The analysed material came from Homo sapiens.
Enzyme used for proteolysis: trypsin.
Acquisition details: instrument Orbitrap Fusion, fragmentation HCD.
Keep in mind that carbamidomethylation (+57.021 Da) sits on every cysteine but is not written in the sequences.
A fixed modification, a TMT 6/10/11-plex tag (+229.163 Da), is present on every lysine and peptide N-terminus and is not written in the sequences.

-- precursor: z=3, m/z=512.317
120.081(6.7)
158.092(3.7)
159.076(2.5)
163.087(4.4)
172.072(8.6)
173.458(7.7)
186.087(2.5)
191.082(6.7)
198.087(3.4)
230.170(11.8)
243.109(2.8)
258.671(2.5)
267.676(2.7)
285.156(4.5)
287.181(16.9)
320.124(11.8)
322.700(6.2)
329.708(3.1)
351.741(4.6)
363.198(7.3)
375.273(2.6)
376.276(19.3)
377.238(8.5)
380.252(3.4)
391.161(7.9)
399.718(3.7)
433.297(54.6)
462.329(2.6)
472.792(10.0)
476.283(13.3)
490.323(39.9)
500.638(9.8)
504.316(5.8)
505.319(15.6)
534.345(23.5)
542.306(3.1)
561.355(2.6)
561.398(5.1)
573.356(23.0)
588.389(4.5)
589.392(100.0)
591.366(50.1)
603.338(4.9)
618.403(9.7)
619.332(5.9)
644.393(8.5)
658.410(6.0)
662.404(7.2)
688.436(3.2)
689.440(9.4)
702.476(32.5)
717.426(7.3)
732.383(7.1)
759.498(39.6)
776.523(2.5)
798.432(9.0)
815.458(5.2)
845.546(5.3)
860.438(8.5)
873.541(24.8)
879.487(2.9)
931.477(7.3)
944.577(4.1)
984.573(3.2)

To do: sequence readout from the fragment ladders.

Charge 3+ and m/z 512.317 put the neutral mass of the precursor at 1533.929 Da.

y series read C-terminus first; origin at water plus a proton (19.018):
y1 376.276: +357.258 = K(+229.16)
y2 433.297: +57.021 = G
y3 534.345: +101.048 = T
y4 591.366: +57.021 = G
y5 662.404: +71.038 = A
The last y ion falls 872.53 short of MH+, which corresponds to a gap that this step does not resolve

The b-ion series, read from the N-terminus, with a start of 1.007 (one proton):
b1 377.238: +376.231 = F with the terminal +229.16
b2 490.323: +113.085 = L/I
b3 589.392: +99.069 = V
b4 702.476: +113.084 = L/I
b5 759.498: +57.022 = G
b6 873.541: +114.043 = N
b7 944.577: +71.036 = A

FLVIGNAGTGK is the matched peptide, and its calculated mass is 1533.928 Da. The mass differences alone cannot distinguish L from I.

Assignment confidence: 99%
Peaks accounted for: b3 at 589.392; y2 at 433.297; y4 at 591.366; b2 at 490.323; b5 at 759.498; b4 at 702.476; b6 at 873.541; y3 at 534.345; y4-H2O at 573.356; y1 at 376.276; y4-H2O++ at 287.181; intact tag at 230.170; internal-GN at 172.072; y5-H2O at 644.393; b1 at 377.238; y5 at 662.404; F immonium at 120.081; y5-H2O++ at 322.700; a6 at 845.546; y7-H2O at 815.458; a3 at 561.398; internal-IGN at 285.156; b7 at 944.577; internal-NA-CO at 158.092; b8-NH3 at 984.573; internal-GNA at 243.109; y3++ at 267.676; a2 at 462.329; internal-NA at 186.087; y3-H2O++ at 258.671; internal-GT at 159.076